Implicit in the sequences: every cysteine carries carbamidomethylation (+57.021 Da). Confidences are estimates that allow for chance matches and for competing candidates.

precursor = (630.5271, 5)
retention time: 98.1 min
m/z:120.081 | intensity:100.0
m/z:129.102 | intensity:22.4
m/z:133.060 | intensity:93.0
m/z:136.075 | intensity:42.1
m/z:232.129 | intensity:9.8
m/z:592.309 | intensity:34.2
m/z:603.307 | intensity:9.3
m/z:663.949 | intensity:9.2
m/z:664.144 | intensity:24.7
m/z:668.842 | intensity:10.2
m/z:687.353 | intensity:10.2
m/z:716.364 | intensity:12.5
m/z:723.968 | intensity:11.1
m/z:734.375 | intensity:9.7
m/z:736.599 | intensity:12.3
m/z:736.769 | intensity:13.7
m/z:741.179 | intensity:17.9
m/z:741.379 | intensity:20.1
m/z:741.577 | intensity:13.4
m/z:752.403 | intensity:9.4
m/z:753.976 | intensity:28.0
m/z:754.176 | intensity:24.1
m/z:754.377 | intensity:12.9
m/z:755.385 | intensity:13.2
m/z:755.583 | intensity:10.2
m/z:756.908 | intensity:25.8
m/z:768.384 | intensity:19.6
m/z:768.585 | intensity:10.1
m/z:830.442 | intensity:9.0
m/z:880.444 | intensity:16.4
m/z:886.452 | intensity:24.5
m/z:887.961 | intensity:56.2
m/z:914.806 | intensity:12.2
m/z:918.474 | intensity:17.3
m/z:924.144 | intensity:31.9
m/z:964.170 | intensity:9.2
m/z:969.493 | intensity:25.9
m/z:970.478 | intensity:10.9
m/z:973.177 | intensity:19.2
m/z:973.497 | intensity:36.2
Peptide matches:
#1 KPYVDGKGRELPTAFDYVEFTRSLFVN	0.90
PTMs: none
Calculated monoisotopic mass: 3147.6029 Da
Mass error: -1.2 ppm
Backbone bonds with an ion: 9 of 26
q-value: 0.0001
Protein: Spectrin alpha chain, non-erythrocytic 1 (SPTAN1, Q13813)
Residues: 2446-2472
Taxon: Homo sapiens
Precursor neutral mass: 3147.599 Da
Order not shown by the fragments: K1-D5, G6-A14, V18-S23
Peak assignments:
120.08	imm. F
133.06	y1
136.08	imm. Y
232.13	y2
592.31	b16³⁺
603.31	b5
756.91	b14²⁺
830.44	b15²⁺
886.45	b23³⁺
887.96	b16²⁺
924.14	b24³⁺
969.49	b17²⁺
973.18	b25³⁺

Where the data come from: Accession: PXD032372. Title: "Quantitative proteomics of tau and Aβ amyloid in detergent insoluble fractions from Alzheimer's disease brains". The sample analysed here came from Homo sapiens. Sample details: material: frontal cortex; clinical group: Alzheimer's disease. Digest: Lys-N. For these measurements the instrument was Orbitrap Eclipse and fragmentation was done by HCD.